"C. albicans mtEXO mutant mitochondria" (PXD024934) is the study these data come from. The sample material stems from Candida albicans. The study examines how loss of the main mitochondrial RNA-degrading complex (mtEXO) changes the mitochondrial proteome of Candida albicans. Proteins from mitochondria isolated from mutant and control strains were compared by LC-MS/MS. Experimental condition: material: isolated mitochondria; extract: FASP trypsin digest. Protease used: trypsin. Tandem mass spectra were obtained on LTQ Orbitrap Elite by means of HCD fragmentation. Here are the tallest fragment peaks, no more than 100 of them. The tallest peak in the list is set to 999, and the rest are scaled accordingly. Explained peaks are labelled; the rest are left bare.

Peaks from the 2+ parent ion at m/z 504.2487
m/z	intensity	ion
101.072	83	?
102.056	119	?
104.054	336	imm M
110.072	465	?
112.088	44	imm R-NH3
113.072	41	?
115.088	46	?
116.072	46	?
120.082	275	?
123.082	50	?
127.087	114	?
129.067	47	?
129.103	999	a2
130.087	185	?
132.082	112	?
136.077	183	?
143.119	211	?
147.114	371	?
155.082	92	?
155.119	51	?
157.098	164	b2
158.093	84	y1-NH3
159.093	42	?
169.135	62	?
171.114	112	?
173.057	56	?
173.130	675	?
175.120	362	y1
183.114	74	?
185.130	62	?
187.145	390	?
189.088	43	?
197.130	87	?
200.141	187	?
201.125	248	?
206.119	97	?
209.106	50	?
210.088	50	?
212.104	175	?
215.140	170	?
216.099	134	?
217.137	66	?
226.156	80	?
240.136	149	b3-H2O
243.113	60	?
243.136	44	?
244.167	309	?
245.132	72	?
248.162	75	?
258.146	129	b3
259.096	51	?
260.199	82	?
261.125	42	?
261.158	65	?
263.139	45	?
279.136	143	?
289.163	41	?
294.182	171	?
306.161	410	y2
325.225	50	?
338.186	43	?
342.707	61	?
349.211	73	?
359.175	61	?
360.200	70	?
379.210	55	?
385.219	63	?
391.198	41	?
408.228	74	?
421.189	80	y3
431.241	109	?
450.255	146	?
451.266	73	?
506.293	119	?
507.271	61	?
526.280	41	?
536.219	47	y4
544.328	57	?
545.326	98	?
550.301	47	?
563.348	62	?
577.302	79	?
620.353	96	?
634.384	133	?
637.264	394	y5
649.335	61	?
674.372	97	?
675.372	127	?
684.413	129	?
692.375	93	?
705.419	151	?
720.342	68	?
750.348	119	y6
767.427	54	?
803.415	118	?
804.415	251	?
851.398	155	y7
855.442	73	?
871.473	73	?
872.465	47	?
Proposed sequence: GVTITDDMR (0.99)
Mods: none
Theoretical neutral mass: 1006.4753 Da
Error: +7.4 ppm
Intensity explained: 27%
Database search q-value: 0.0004
Species: Candida albicans
Observed mass: 1006.483 Da